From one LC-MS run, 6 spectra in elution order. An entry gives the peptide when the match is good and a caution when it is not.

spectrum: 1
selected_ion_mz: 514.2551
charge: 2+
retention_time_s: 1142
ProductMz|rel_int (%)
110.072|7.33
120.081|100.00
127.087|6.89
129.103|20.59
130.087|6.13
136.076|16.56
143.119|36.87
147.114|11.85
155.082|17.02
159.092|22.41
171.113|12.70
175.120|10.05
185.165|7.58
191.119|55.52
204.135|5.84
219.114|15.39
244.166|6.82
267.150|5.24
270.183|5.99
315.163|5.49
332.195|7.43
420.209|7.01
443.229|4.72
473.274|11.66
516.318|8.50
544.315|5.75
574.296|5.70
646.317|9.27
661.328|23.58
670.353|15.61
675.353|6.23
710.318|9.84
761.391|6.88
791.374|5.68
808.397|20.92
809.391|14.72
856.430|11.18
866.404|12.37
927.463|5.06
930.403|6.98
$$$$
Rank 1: AFFSNQQGK picked at isotope +1
Probability: 0.99
Bond coverage: 6 of 8
Matched peaks: 120.081 imm(F), 129.103 y1-18, 130.087 y1-17, 147.114 y1, 191.119 a2, 204.135 y2, 219.114 b2, 332.195 y3, 443.229 y4-17, 574.296 y5, 661.328 y6, 791.374 y7-17, 808.397 y7

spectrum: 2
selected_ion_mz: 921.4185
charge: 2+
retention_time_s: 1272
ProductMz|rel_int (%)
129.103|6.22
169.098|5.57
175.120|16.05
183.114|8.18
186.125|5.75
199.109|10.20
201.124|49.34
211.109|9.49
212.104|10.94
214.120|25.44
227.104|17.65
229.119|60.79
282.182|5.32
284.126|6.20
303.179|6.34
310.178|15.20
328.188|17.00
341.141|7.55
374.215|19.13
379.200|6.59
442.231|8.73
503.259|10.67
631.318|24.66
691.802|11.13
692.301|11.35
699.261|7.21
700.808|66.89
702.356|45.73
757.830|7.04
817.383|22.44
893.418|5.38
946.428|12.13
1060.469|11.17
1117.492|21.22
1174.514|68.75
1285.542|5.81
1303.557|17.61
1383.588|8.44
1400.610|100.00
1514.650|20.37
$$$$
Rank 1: EVVNPEGGNEDAGAEAQR
Probability: 0.99
Bond coverage: 15 of 17
Matched peaks: 175.120 y1, 186.125 VN-28 internal, 199.109 PE-28 internal, 201.124 a2, 211.109 b2-18, 212.104 NP internal, 214.120 VN internal, 227.104 PE internal, 229.119 b2, 284.126 PEG internal, 303.179 y2, 310.178 b3-18, 328.188 b3, 374.215 y3, 442.231 b4, 503.259 y4, 631.318 y6, 691.802 y14-18(2+), 692.301 y14-17(2+), 700.808 y14(2+), 702.356 y7, 757.830 y15(2+), 817.383 y8, 946.428 y9, 1060.469 y10, 1117.492 y11, 1174.514 y12, 1285.542 y13-18, 1303.557 y13, 1383.588 y14-17, 1400.610 y14, 1514.650 y15

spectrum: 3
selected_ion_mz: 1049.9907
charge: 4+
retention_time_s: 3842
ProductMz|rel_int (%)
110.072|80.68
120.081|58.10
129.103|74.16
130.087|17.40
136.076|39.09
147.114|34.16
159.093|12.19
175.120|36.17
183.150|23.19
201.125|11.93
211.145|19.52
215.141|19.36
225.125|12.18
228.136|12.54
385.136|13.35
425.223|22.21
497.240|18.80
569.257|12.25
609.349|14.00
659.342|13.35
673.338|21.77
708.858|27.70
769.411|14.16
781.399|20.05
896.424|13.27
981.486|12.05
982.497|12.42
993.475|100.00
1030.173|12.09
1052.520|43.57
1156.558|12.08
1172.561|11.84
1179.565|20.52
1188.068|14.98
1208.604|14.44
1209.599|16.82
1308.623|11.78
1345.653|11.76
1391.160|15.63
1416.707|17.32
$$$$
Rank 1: GTNFDLPHVVQHAPSYPGVDHVGGDMFESVPQ[+0.9840]GDAIFMK
Probability: 0.35
Competing matches: GTNFDLPHVVQHAPSYPGVDHVGGDMFESVPQGDAIFMK picked at isotope +1 (0.15)
Matched peaks (first sequence): 110.072 imm(H), 120.081 imm(F), 129.103 y1-18, 130.087 y1-17, 136.076 imm(Y), 147.114 y1, 183.150 LP-28 internal, 211.145 LP internal, 228.136 VQ internal, 425.223 y3, 609.349 y5, 673.338 b12(2+), 708.858 b13(2+), 781.399 y7, 981.486 b9, 982.497 b9 13C, 1208.604 b11, 1209.599 b11 13C, 1345.653 b12, 1416.707 b13

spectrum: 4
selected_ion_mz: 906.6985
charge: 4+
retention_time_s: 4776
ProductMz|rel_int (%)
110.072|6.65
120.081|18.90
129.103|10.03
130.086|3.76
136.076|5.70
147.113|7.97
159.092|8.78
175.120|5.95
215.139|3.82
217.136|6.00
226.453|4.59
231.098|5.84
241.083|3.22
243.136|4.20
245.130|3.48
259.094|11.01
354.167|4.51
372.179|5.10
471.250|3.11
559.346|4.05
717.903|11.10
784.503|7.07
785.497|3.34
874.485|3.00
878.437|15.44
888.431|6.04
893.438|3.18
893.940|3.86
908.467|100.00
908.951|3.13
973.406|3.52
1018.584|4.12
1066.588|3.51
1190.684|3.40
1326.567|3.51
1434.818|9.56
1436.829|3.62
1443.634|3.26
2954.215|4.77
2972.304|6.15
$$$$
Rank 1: EELVN[+0.9840]GTSHDNFVLELDFEPFTASFPKPTLTK
Probability: 0.75
Competing matches: EELVNGTSHDN[+0.9840]FVLELDFEPFTASFPKPTLTK (0.15)
Matched peaks (first sequence): 110.072 imm(H), 120.081 imm(F), 129.103 y1-18, 130.086 y1-17, 147.113 y1, 231.098 a2, 241.083 b2-18, 259.094 b2, 354.167 b3-18, 372.179 b3, 471.250 b4, 559.346 y5, 717.903 y13(2+), 784.503 y7, 1018.584 y9, 1190.684 y11, 1326.567 b12-18, 1434.818 y13, 1443.634 b13

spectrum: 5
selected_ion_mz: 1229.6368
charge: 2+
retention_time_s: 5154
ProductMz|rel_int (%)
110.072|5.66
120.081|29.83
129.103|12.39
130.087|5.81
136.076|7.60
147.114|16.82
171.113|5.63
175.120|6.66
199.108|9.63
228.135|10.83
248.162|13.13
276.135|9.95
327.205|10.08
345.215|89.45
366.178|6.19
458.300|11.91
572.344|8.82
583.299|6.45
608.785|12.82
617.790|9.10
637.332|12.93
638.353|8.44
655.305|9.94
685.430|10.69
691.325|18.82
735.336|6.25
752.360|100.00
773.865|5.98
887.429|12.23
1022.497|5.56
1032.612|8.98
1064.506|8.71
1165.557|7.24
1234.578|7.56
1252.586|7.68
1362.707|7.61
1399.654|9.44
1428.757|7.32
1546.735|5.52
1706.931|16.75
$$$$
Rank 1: PPGNTGLDPSQTSFFQVLNIPTK
Probability: 0.99
Bond coverage: 14 of 22
Matched peaks: 120.081 imm(F), 129.103 y1-18, 130.087 y1-17, 147.114 y1, 171.113 GL internal, 199.108 PT internal, 228.135 QV internal, 248.162 y2, 276.135 FQ internal, 327.205 y3-18, 345.215 y3, 366.178 b4, 458.300 y4, 572.344 y5, 637.332 b7, 685.430 y6, 735.336 b8-17, 752.360 b8, 1064.506 b11, 1165.557 b12, 1234.578 b13-18, 1252.586 b13, 1399.654 b14, 1546.735 b15, 1706.931 y15

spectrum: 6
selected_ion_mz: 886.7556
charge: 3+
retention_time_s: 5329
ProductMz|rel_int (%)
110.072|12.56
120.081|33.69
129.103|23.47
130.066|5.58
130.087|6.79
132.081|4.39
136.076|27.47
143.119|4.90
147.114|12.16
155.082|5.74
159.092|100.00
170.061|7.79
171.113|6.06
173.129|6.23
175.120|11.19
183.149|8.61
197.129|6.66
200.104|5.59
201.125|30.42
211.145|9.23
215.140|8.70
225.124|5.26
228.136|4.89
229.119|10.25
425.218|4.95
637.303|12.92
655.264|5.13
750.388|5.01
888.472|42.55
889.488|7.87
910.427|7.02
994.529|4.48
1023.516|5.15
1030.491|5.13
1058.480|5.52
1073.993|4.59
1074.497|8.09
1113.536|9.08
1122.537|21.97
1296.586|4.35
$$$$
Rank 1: DIWPSTEEIAEVVQSSVLPDMFK and a potassium ion in place of a proton (+37.956 Da), position not fixed by the fragments
Probability: 0.40
Matched peaks: 120.081 imm(F), 129.103 y1-18, 130.087 y1-17, 147.114 y1, 159.092 imm(W), 183.149 LP-28 internal, 201.125 a2, 211.145 LP internal, 228.136 VQ internal, 229.119 b2, 425.218 y3, 637.303 y5, 750.388 y6, 1023.516 y9, 1030.491 y18(2+), 1113.536 y20-18(2+), 1122.537 y20(2+)

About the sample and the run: Protein digestion was performed with trypsin. The method of fragmentation was HCD.